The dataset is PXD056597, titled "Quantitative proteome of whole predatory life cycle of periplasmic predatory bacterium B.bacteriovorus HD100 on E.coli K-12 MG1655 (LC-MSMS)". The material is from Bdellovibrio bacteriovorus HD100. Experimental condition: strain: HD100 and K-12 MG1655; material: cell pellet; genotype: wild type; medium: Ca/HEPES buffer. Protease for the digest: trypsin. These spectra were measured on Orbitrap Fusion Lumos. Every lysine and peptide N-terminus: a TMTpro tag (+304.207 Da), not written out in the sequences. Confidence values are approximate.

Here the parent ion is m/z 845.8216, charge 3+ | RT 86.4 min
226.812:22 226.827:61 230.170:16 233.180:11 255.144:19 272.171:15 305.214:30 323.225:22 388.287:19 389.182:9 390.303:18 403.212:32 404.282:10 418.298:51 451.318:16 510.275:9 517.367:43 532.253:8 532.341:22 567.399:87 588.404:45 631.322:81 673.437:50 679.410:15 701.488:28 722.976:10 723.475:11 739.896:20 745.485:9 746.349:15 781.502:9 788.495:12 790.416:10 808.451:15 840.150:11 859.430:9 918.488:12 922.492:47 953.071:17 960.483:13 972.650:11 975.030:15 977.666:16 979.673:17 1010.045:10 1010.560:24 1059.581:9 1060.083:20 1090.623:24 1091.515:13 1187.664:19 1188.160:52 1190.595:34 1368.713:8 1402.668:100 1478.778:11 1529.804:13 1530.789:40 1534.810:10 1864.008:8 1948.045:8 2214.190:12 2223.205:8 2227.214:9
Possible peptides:
- LVALKPDVMTLDVEMPR: 99%
Elemental formula: C101[13C]14H197N23[15N]4O31S2 | Calculated monoisotopic mass: 2534.4461 Da | Error: -1.2 ppm | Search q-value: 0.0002 | From protein: Protein-glutamate methylesterase/protein-glutamine glutaminase (cheB, P62635) | Location: 46-62 | Taxon: Bdellovibrio bacteriovorus | Precursor neutral mass: 2534.443 Da | Residues the ladder does not order: P6-D7, P16-R17
Peak annotations:
1402.668 → y(12)
567.399 → b(5)++
631.322 → y(5)
418.298 → b(1)
673.437 → b(7)++
588.404 → b(3)
517.367 → b(2)
1190.595 → y(10)
403.212 → y(3)
305.214 → cleaved tag
701.488 → b(4)
1060.083 → y(16)++ isotope
255.144 → y(2)-NH3
390.303 → a(1)
953.071 → b(12)++
746.349 → y(6)
272.171 → y(2)
1091.515 → y(9)
960.483 → y(8)
788.495 → b(9)++
723.475 → b(8)++ isotope
840.150 → p-NH3+++
1010.045 → y(15)++
722.976 → b(8)++
859.430 → y(7)
1059.581 → y(16)++
532.253 → y(4)
1948.045 → y(14)